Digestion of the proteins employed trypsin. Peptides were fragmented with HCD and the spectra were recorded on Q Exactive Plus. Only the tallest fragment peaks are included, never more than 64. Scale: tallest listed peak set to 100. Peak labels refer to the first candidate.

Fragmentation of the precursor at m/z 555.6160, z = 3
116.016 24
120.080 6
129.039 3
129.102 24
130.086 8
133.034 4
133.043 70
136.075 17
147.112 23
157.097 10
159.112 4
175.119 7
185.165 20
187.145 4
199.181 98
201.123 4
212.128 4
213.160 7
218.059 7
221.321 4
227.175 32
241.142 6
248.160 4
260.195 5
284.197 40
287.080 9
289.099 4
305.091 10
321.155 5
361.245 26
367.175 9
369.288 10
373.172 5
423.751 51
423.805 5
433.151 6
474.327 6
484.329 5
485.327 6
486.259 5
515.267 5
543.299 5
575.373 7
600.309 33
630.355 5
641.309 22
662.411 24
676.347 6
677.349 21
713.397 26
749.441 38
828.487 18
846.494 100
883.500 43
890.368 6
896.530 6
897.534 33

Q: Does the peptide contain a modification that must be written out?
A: Yes. To report: carbamidomethylation on C5 and carbamidomethylation on C8.

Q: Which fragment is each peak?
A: y8 (846.49) | a2 (199.18) | imm(C(cam)) (133.04) | y8^2 (423.75) | b3 (284.20) | y7 (749.44) | b2 (227.18) | y3 (361.25) | y6 (662.41) | y1-18 (129.10) | y1 (147.11) | b7-18 (641.31) | y8-18 (828.49) | internal C[Carbamidomethyl]GS (305.09) | internal C[Carbamidomethyl]GS-18 (287.08) | y1-17 (130.09) | internal C[Carbamidomethyl]G (218.06) | y5 (575.37) | y4 (474.33) | b5 (515.27) | internal PSSTI (486.26) | y2 (260.20) | internal PSST (373.17)

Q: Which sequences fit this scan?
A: LLGAC[Carbamidomethyl]GSC[Carbamidomethyl]PSSTITLK
Estimated probability: 0.99

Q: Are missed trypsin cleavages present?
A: Zero missed sites.